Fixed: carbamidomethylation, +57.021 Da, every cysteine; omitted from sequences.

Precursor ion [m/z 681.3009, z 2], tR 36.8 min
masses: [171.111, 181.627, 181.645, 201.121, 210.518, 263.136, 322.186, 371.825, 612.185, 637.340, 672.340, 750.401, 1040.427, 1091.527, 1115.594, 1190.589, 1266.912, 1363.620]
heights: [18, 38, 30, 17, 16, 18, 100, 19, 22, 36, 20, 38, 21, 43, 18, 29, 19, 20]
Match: DDEDHLSIDFR (prob. 0.90)
Calculated mass: 1360.5895 Da
Mass error: -1.7 ppm
Explained intensity: 45%
Bonds covered: 3 of 10
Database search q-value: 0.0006
Source protein: Glutathione hydrolase proenzyme (ECM38, Q05902)
Position in protein: 167-177
Measured neutral mass: 1360.587 Da
Order not fixed by the main ion series: D1-H5, S7-D9, F10-R11
Peak annotations: 322.186 [y2], 750.401 [y6], 637.340 [y5], 612.185 [b5], 1040.427 [b9], 201.121 [internal-LS]

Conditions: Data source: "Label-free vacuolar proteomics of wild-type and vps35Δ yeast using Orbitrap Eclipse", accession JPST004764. The sample originates from Saccharomyces cerevisiae. Vacuole isolation from stationary-phase cells; digestion with the Preomics iST kit; label-free DDA on an Orbitrap Eclipse with FAIMS (-45/-65 V); Proteome Discoverer search against UniProt yeast, 1% FDR. Conditions of this sample: strain: BY4741; material: isolated vacuoles; genotype: wild type; time: stationary phase. For digestion, trypsin was used. Which instrument and fragmentation? Orbitrap Eclipse and HCD.